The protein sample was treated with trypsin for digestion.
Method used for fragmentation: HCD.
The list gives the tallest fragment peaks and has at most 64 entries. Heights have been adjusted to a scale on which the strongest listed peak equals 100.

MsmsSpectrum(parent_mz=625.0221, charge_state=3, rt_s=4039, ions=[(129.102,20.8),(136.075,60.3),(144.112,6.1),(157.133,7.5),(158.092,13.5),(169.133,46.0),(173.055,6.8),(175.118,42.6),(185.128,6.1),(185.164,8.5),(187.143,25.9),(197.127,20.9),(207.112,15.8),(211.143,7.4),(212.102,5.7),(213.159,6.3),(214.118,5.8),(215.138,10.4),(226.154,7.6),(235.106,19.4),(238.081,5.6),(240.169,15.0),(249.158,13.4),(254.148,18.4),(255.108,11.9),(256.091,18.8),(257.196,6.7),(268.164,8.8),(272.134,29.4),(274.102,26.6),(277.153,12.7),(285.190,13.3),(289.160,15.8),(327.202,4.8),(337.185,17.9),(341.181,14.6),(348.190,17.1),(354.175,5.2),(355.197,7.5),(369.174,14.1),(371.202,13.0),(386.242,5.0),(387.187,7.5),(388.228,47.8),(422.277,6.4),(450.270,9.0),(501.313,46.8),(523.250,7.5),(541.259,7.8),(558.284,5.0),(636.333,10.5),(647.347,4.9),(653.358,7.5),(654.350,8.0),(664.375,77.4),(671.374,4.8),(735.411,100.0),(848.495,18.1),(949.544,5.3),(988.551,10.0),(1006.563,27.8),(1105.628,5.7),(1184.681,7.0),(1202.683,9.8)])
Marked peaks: y1 at 175.118 | y2 at 289.160 | y3 at 388.228 | y4 at 501.313 | y5 at 664.375 | y6 at 735.411 | y7 at 848.495 | y8 at 949.544 | y9 at 1006.563 | y10 at 1105.628 | y11 at 1202.683 | b2 at 173.055 | b3 at 274.102 | b4 at 387.187 | b5 at 558.284 | b6 at 671.374 | y1-17 at 158.092 | y2-17 at 272.134 | y3-17 at 371.202 | y5-17 at 647.347 | y9-18 at 988.551 | y11-18 at 1184.681 | b3-18 at 256.091 | b4-18 at 369.174 | b5-17 at 541.259 | b6-18 at 653.358 | internal-IA-28 at 157.133 | internal-PV-28 at 169.133 | internal-IA at 185.128 | internal-LV-28 at 185.164 | internal-TI-28 at 187.143 | internal-PV at 197.127 | internal-AY-28 at 207.112 | internal-LP at 211.143 | internal-LV at 213.159 | internal-VN at 214.118 | internal-TI at 215.138 | internal-AY at 235.106 | internal-YL-28 at 249.158 | internal-PVG at 254.148 | internal-IK[Carbamyl]-28 at 257.196 | internal-YL at 277.153 | internal-IK[Carbamyl] at 285.190 | internal-LVN at 327.202 | internal-IAY at 348.190 | internal-PVGT at 355.197 | imm Y at 136.075
Call: GDTIK[Carbamyl]LPVGTIAYLVNR - 90%
Modifications: carbamylation on K5
Formula: C84H141N23O25
Calculated monoisotopic mass: 1872.0469 Da
Observed mass: 1872.044 Da
Residues whose order the peaks leave open: G1-D2